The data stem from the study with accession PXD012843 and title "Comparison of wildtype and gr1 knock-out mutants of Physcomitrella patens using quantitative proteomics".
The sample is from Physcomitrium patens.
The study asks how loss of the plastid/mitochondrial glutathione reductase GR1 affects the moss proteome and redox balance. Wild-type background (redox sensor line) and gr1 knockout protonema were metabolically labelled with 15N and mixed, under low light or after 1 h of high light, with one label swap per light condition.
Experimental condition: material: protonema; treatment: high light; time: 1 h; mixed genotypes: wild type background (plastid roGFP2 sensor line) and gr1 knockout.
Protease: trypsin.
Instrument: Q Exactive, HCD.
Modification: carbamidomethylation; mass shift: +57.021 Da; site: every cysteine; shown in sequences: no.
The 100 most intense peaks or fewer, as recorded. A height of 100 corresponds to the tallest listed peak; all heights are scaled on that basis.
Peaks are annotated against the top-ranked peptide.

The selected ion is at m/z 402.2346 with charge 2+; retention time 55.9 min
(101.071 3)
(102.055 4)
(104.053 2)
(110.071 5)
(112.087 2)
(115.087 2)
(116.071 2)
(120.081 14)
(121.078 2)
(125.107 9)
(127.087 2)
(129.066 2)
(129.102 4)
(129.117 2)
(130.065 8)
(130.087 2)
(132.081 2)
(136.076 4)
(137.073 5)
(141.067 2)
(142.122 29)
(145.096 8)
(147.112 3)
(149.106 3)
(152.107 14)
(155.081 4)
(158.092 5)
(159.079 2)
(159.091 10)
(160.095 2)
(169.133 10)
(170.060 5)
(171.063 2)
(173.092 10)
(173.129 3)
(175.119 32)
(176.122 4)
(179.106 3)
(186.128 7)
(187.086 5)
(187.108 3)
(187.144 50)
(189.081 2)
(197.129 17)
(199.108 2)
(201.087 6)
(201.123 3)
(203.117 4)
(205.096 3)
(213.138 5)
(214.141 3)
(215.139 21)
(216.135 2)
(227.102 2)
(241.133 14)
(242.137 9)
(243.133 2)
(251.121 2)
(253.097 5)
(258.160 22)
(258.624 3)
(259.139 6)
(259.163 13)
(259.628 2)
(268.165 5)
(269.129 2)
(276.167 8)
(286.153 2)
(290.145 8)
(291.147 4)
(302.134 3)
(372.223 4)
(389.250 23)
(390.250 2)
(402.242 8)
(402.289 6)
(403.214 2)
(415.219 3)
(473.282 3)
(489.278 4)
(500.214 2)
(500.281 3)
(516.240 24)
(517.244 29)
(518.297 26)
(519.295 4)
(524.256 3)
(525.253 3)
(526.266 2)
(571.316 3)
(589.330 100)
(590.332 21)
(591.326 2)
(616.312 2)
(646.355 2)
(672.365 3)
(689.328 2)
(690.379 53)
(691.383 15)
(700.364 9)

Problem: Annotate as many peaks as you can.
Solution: y1 175.119, y2 276.167, y3 389.250, y4 518.297, y5 589.330, y6 690.379, b2 215.139, b4 415.219, y1-17 158.092, y2-17 259.139, y3-17 372.223, y4-18 500.281, y5-18 571.316, y6-18 672.365, b2-18 197.129, b3-18 268.165, a2 187.144, internal TA-28 145.096, internal TA-18 155.081, internal TA 173.092, internal AE 201.087, internal EI 243.133, internal TAE 302.134, imm E 102.055, imm R-17 112.087, y1 isotope 176.122, y3 isotope 390.250, y5 isotope 590.332, y6 isotope 691.383

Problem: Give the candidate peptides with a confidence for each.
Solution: {"LTAEITR": "99%"}

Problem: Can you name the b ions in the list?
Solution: b2 and b4.

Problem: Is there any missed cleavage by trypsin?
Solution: None present.

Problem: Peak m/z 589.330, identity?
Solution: The ion y5 accounts for m/z 589.330: the last 5 residues (AEITR), charge 1+.